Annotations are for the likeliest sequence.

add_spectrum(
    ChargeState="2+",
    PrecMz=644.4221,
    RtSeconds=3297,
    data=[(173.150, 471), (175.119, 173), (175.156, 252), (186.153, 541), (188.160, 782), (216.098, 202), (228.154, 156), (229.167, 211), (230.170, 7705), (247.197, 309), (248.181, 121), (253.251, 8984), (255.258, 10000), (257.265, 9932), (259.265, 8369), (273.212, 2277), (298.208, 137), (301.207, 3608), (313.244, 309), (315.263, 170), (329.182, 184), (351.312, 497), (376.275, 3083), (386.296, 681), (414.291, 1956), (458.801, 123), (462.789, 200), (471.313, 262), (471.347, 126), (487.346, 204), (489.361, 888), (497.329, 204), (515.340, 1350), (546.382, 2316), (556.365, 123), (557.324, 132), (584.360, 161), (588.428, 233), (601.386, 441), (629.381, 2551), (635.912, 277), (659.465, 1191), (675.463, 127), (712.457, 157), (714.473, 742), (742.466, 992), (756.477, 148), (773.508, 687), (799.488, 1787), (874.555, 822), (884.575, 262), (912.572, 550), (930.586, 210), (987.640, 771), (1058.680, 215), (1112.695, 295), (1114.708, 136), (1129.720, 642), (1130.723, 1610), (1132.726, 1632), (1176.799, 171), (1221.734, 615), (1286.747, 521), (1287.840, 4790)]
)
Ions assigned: y1 +K[TMT6plex] at 376.275 | y2 +L at 489.361 | y3 +G at 546.382 | y4 +L at 659.465 | y5 +N at 773.508 | y6 +T at 874.555 | y7 +L at 987.640 | b1 +[TMT6plex]-A at 301.207 | b2 +L at 414.291 | b3 +T at 515.340 | b4 +N at 629.381 | b5 +L at 742.466 | b6 +G at 799.488 | b7 +L at 912.572 | y2-H2O at 471.347 | y5-NH3 at 756.477 | b3-H2O at 497.329 | a1 at 273.212 | a2 at 386.296 | a3 at 487.346 | a4 at 601.386 | a5 at 714.473 | a7 at 884.575 | precursor-NH3(2+) at 635.912 | precursor at 1287.840 | LTN internal at 329.182 | whole tag at 230.170
Leading candidate: [TMT6plex]-ALTNLGLK[TMT6plex], probability 99%
Precursor error: -2.4 ppm | Neutral mass: 1286.830 Da | Residues the ladder does not order: none

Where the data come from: The biological source of the sample is Lathyrus oleraceus subsp. oleraceus. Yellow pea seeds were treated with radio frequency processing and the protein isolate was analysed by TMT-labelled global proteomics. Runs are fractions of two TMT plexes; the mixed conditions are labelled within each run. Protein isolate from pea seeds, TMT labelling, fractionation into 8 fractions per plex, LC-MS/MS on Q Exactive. The sample: material: seed protein isolate. Proteins were proteolysed with trypsin. Data were collected on Q Exactive.